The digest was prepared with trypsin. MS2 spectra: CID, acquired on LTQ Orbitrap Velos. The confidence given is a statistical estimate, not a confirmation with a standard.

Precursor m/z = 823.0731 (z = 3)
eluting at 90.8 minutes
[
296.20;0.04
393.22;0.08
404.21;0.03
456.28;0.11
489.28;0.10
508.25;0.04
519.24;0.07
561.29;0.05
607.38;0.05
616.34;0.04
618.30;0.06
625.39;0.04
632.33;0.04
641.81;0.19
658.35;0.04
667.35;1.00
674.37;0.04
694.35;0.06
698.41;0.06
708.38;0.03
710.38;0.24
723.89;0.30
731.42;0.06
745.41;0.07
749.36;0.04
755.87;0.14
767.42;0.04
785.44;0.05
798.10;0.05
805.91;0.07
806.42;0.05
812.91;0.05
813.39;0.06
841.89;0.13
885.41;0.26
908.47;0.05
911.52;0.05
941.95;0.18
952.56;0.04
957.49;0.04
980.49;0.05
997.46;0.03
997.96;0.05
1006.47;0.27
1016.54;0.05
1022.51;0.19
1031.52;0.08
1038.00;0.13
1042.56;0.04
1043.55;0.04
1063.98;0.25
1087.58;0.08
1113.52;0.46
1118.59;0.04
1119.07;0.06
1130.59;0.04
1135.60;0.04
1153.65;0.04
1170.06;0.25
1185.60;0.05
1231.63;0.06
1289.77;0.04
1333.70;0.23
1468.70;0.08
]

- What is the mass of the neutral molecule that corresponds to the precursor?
  The value is 2466.197 Da, the product of (m/z − 1.00728) and 3.

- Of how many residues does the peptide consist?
  Peptide length = 22 residues.

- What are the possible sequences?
  KIVDELSGDLDSLTAMRDDFAR - 0.99

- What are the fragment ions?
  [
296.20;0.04 ?
393.22;0.08 y3
404.21;0.03 ?
456.28;0.11 b4
489.28;0.10 ?
508.25;0.04 y4
519.24;0.07 ?
561.29;0.05 ?
607.38;0.05 ?
616.34;0.04 ?
618.30;0.06 ?
625.39;0.04 ?
632.33;0.04 ?
641.81;0.19 y11²⁺
658.35;0.04 ?
667.35;1.00 ?
674.37;0.04 ?
694.35;0.06 ?
698.41;0.06 b6
708.38;0.03 ?
710.38;0.24 ?
723.89;0.30 ?
731.42;0.06 ?
745.41;0.07 ?
749.36;0.04 ?
755.87;0.14 y13²⁺
767.42;0.04 ?
785.44;0.05 b7
798.10;0.05 ?
805.91;0.07 ?
806.42;0.05 ?
812.91;0.05 ?
813.39;0.06 y14²⁺
841.89;0.13 y15²⁺
885.41;0.26 y16²⁺
908.47;0.05 ?
911.52;0.05 ?
941.95;0.18 y17²⁺
952.56;0.04 ?
957.49;0.04 b9
980.49;0.05 b18²⁺
997.46;0.03 y18-H2O²⁺
997.96;0.05 y18-NH3²⁺
1006.47;0.27 y18²⁺
1016.54;0.05 ?
1022.51;0.19 ?
1031.52;0.08 ?
1038.00;0.13 b19²⁺
1042.56;0.04 ?
1043.55;0.04 ?
1063.98;0.25 y19²⁺
1087.58;0.08 ?
1113.52;0.46 y20²⁺
1118.59;0.04 ?
1119.07;0.06 ?
1130.59;0.04 ?
1135.60;0.04 ?
1153.65;0.04 ?
1170.06;0.25 y21²⁺
1185.60;0.05 b11
1231.63;0.06 ?
1289.77;0.04 ?
1333.70;0.23 ?
1468.70;0.08 ?
]

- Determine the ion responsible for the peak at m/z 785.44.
  It is b7 at m/z 785.44: the first 7 residues (KIVDELS), charge 1+.

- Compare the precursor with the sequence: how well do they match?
  The error is -3.5 ppm, given a calculated m/z of 823.0760.

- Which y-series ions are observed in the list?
  y3, y4, y11, y13, y14, y15, y16, y17, y18, y19, y20 and y21.